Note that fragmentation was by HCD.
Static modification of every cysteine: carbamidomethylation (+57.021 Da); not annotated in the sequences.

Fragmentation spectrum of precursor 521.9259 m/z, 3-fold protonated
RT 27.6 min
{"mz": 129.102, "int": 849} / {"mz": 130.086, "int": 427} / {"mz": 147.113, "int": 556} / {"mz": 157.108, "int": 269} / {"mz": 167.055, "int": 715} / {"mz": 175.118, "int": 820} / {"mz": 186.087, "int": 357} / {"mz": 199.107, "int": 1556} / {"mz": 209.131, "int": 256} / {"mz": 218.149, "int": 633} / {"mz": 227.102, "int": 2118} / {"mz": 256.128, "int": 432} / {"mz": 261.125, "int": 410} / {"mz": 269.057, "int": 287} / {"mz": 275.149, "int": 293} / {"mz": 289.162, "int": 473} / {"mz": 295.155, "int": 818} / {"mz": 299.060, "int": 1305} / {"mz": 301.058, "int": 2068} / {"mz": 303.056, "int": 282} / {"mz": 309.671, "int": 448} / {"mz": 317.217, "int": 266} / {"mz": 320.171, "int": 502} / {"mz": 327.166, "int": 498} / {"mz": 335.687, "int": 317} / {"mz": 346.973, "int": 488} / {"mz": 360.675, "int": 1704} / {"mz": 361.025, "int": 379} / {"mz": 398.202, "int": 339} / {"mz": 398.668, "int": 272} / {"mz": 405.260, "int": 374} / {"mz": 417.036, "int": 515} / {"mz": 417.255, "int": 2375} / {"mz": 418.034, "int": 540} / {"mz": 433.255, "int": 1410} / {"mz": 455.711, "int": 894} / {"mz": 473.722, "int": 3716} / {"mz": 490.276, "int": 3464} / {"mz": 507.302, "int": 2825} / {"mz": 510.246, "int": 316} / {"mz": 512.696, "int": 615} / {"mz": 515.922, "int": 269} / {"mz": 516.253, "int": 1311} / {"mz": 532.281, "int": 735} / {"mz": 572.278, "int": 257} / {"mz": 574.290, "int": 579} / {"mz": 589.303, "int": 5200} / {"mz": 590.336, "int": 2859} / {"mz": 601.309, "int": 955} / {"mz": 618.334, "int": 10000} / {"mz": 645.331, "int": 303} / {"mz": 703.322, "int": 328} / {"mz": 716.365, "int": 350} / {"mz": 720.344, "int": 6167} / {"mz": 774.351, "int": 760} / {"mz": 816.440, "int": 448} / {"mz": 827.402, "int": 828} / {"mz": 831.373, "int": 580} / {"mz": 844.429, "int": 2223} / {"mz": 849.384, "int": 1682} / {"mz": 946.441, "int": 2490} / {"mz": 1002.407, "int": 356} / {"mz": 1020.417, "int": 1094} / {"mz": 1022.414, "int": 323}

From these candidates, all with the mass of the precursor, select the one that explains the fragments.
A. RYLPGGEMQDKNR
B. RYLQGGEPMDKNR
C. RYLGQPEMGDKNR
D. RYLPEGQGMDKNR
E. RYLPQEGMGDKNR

RYLGQPEMGDKNR, option C.

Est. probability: 99%
Fragment matches: 157.11 -> y1-18, 175.12 -> y1, 186.09 -> int. GQ, 199.11 -> int. PE-28, 209.13 -> y3^2, 227.10 -> int. PE, 289.16 -> y2, 295.16 -> y5^2, 309.67 -> b5^2, 320.17 -> b2, 360.68 -> y6^2, 405.26 -> a3, 417.26 -> y3, 433.26 -> b3, 473.72 -> y8^2, 490.28 -> b4, 515.92 -> p-18^3, 516.25 -> p-17^3, 532.28 -> y4, 572.28 -> y5-17, 589.30 -> y5, 590.34 -> a5, 601.31 -> b5-17, 618.33 -> b5, 703.32 -> y6-17, 720.34 -> y6, 827.40 -> b7-17, 831.37 -> y7-18, 844.43 -> b7, 849.38 -> y7, 946.44 -> y8